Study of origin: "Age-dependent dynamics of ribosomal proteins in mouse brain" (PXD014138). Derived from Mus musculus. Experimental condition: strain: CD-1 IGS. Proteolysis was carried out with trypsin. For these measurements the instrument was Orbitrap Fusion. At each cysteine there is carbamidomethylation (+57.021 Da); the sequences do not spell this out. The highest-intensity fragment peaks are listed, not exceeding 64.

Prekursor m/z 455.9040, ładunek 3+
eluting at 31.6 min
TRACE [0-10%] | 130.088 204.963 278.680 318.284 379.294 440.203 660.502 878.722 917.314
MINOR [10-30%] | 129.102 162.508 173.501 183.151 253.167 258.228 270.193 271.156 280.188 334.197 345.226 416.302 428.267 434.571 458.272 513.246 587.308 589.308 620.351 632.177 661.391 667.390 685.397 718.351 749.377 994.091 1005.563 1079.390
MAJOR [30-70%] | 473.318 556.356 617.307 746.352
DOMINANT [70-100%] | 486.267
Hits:
1. LRSEMEM[+15.9949]GLRK (almost certain, 99%)
Mods: oxidation on M7; Theoretical neutral mass: 1364.6904 Da; Backbone bonds with an ion: 6 of 10; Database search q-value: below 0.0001; Protein: Hexokinase-1 (Hk1, P17710); Position in protein: 547-557; Organism: Mus musculus; Observed mass: 1364.690 Da; Order not shown by the fragments: L1-R2, S3-E4, L9-K11
Peaks accounted for:
ion	m/z
y3	416.302
y4	473.318
y5	620.351
b2	270.193
b4	486.267
b5	617.307
b6	746.352
y1-H2O	129.102
y1-NH3	130.088
y5-CH4SO	556.356
y6-CH4SO	685.397
b2-NH3	253.167
a4	458.272
a6	718.351
parent-CH4SO+++	434.571